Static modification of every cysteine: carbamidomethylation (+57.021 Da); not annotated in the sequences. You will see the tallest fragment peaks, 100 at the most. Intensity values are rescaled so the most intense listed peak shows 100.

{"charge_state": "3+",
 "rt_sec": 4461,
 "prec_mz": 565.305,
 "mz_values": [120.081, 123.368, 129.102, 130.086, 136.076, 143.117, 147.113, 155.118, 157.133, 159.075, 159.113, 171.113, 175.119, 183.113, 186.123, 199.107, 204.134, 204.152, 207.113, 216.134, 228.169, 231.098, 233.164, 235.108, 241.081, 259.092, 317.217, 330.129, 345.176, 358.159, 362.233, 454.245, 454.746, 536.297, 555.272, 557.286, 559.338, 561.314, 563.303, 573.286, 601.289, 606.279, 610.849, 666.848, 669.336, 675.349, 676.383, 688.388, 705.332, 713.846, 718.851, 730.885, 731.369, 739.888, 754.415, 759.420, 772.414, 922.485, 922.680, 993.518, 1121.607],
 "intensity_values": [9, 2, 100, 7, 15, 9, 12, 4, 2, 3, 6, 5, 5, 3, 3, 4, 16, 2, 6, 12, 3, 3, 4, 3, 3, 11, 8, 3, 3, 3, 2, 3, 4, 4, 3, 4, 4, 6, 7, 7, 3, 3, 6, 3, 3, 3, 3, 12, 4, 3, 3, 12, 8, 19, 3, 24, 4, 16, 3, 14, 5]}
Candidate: SKEEVKAYAEELLGK
Estimated probability: 0.99
Mods: none; Monoisotopic mass: 1692.8934 Da; Intensity explained: 82%; Bond coverage: 12 of 14; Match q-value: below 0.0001; Precursor neutral mass: 1692.893 Da; Order not shown by the fragments: S1-K2, E11-L12
Marked peaks:
mz,ion
129.102,y1-H2O
759.420,y7
739.888,y13++
204.134,y2
922.485,y8
136.076,immonium Y
993.518,y9
216.134,b2
730.885,y13-H2O++
688.388,y6
147.113,y1
259.092,internal-EE
143.117,internal-LG-CO
731.369,y13-NH3++
317.217,y3
130.086,y1-NH3
573.286,b5
207.113,internal-AY-CO
561.314,y10++
159.113,y3++
610.849,y11++
1121.607,y10
171.113,internal-LG
772.414,b7
559.338,y5
199.107,b2-NH3
345.176,b3
235.108,internal-AY
754.415,b7-H2O
330.129,internal-AEE
358.159,internal-EEV
666.848,y12-NH3++
228.169,internal-VK
186.123,y2-H2O
231.098,internal-EE-CO
555.272,b5-H2O
241.081,internal-EE-H2O

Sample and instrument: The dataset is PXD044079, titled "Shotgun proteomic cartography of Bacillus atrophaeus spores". The sample analysed here came from Bacillus atrophaeus ATCC 9372. Sample conditions: strain: ATCC 9372; material: spores; extract: SDS-PAGE single band, trypsin digest. The protein sample was treated with trypsin for digestion. Instrument | Q Exactive HF.